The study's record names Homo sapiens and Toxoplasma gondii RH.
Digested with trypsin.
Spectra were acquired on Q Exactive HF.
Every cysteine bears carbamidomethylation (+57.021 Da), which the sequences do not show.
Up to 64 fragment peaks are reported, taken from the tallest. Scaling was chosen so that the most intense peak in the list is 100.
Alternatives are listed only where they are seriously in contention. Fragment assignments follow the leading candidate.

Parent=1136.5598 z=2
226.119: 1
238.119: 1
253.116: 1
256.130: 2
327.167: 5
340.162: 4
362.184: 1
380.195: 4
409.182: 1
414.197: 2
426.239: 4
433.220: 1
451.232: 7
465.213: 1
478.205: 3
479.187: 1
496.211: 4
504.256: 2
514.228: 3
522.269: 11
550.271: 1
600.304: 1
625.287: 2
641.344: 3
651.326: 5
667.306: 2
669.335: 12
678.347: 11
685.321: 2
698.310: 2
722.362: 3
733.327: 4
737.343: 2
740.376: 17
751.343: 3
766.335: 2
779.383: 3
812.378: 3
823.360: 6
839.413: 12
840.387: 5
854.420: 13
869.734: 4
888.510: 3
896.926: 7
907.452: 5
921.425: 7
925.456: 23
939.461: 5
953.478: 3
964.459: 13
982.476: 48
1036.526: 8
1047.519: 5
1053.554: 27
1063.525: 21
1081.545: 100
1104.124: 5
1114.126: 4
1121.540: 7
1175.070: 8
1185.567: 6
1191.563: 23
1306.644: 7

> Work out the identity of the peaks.
1081.545 is b11, 982.476 is b10, 1053.554 is a11, 925.456 is b9, 1191.563 is y12, 1063.525 is b11-H2O, 740.376 is b7, 854.420 is b8, 964.459 is b10-H2O, 669.335 is b6, 522.269 is b5, 678.347 is y7, 451.232 is b4, 1306.644 is b13, 327.167 is int PSAA, 907.452 is b9-H2O, 651.326 is b6-H2O, 340.162 is int PQN, 380.195 is b3, 514.228 is int PQNSS, 722.362 is b7-H2O, 641.344 is a6, 256.130 is int PSA, 504.256 is b5-H2O, 226.119 is int PQ, 433.220 is b4-H2O, 362.184 is b3-H2O, 253.116 is y2, 238.119 is int PSA-H2O

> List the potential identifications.
ELHAAFANAGVPQNSSPSAAVSF (confidence 0.99)

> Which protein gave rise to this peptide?
Coatomer epsilon subunit protein (BN1205_104190, B9QJQ8, Toxoplasma gondii), residues 287 to 309.

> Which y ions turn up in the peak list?
y2, y7 and y12.